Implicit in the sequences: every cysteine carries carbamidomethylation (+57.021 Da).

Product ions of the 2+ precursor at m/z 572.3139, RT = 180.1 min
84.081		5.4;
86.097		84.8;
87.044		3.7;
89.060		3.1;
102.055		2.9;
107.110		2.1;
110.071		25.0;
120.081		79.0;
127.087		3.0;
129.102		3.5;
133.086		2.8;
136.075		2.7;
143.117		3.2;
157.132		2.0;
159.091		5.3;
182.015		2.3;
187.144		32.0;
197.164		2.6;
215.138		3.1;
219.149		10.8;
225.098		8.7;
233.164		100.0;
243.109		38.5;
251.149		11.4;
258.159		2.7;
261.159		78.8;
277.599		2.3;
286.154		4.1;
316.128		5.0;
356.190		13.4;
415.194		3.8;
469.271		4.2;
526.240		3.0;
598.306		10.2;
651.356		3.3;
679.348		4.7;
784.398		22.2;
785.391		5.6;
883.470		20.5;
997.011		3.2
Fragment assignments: 86.097 (L/I immonium) | 102.055 (E immonium) | 110.071 (H immonium) | 120.081 (F immonium) | 159.091 (W immonium) | 225.098 (y_2-H2O) | 233.164 (a_2) | 243.109 (y_2) | 251.149 (LH internal) | 258.159 (VW-CO internal) | 261.159 (b_2) | 286.154 (VW internal) | 316.128 (WE internal) | 356.190 (y_3) | 415.194 (VWE internal) | 469.271 (y_4) | 784.398 (y_6) | 883.470 (y_7)
Shortlist:
1. LFVWEILHS, probability 0.99
Calculated monoisotopic mass: 1142.6124 Da
Mass error: +0.7 ppm
Intensity explained: 82%
Bond coverage: 5 of 8
From protein: Nuclear cap-binding protein subunit 1 (NCBP1, Q09161)
Location: 635-643
Species: Homo sapiens
Order taken from the database: L1-F2, W4-E5, H8-S9

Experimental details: Sample species: Homo sapiens. The sample: strain: K562; treatment: none (nuclear proteome); extract: nuclear extract, FASP digest; method: label-free, SAX fractionation; fraction: SAX pH 4. Method used for fragmentation: HCD.